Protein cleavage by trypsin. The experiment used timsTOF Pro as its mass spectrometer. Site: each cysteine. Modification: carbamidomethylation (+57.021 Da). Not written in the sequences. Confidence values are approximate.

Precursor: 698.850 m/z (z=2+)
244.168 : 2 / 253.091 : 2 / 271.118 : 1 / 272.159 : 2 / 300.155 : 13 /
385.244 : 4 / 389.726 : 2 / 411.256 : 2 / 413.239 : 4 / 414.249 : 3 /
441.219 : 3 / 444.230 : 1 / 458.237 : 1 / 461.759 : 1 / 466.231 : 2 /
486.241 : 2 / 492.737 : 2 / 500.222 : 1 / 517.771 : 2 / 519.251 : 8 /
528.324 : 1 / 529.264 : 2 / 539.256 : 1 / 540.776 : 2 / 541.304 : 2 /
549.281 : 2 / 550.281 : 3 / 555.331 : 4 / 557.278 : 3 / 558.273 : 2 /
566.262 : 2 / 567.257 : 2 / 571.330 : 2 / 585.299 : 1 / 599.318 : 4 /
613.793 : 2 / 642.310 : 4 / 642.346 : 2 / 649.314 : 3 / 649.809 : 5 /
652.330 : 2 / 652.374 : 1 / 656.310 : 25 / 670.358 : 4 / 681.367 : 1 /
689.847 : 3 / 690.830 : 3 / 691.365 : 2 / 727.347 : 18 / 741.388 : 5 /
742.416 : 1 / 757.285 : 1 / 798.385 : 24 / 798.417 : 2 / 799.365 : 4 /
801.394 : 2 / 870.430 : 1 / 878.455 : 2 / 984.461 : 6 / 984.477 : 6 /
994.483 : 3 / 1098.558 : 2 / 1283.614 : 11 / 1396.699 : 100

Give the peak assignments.
519.251,y5
656.310,y6 +H
727.347,y7 +A
798.385,y8 +A
984.461,y9 +W
492.737,y9 2+
549.281,y10 2+ +L
613.793,y11 2+ +E
1283.614,y12 +G
642.310,y12 2+
300.155,b3 +IGE
413.239,b4 +L
599.318,b5 +W
670.358,b6 +A
741.388,b7 +A
878.455,b8 +H
272.159,a3
385.244,a4
689.847,precursor-H2O 2+
1396.699,precursor
253.091,internal HD

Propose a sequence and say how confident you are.
IGELWAAHDATGR, 99%

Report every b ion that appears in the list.
b3, b4, b5, b6, b7 and b8.

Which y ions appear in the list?
y5, y6, y7, y8, y9, y10, y11 and y12.

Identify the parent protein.
Chromosomal replication initiator protein DnaA (dnaA, B8GWW5), residues 81 to 93.

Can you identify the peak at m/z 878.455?
The m/z 878.455 peak is b8, meaning the first 8 residues (IGELWAAH), charge 1+.